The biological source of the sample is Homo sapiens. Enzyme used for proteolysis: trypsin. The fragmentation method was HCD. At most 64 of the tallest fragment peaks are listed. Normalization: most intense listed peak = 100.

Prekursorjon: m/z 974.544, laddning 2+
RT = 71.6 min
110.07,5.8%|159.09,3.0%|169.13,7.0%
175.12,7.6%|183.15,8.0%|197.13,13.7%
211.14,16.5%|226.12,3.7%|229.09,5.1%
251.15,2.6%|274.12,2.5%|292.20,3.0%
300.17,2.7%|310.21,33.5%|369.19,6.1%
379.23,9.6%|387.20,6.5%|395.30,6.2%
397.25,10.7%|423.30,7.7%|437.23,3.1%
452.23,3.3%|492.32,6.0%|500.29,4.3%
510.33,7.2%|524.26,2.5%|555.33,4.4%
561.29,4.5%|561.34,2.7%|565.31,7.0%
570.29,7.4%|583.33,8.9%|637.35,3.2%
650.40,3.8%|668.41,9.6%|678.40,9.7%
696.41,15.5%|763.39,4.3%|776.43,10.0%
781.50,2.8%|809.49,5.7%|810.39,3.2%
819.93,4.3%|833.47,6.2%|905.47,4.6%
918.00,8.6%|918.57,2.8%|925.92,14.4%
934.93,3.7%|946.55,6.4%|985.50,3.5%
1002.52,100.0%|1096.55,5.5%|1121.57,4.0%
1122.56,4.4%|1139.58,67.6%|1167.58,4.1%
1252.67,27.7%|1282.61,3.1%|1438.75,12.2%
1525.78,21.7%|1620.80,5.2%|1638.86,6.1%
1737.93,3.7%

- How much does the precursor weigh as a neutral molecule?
  The expression (m/z − 1.00728) × 2 evaluates to 1947.073 Da.

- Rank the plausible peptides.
  IPVLSWIHPESQATITR
Conf.: 90%

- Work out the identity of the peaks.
  y9 at 1002.52, y10 at 1139.58, b3 at 310.21, y11 at 1252.67, y13 at 1525.78, b2 at 211.14, b6 at 696.41, int(PV) at 197.13, y12 at 1438.75, int(PVLS) at 397.25, y7 at 776.43, b6-H2O at 678.40, a6 at 668.41, int(PVLSW) at 583.33, y16++ at 918.00, a2 at 183.15, b4 at 423.30, y1 at 175.12, y10++ at 570.29, b5 at 510.33, int(PV-CO) at 169.13, int(LSW) at 387.20, b8 at 946.55, a4 at 395.30, int(LSW-H2O) at 369.19, y14 at 1638.86, b5-H2O at 492.32, H immonium at 110.07, b7 at 809.49, y8 at 905.47, y10-H2O++ at 561.29, y10-NH3 at 1122.56, int(LSWI) at 500.29, y13++ at 763.39, y14++ at 819.93, y10-H2O at 1121.57, y15 at 1737.93, y9-NH3 at 985.50, int(WIH) at 437.23, W immonium at 159.09, b3-H2O at 292.20, a7 at 781.50, y5 at 561.34, int(IH) at 251.15, int(SWIH) at 524.26, int(SW) at 274.12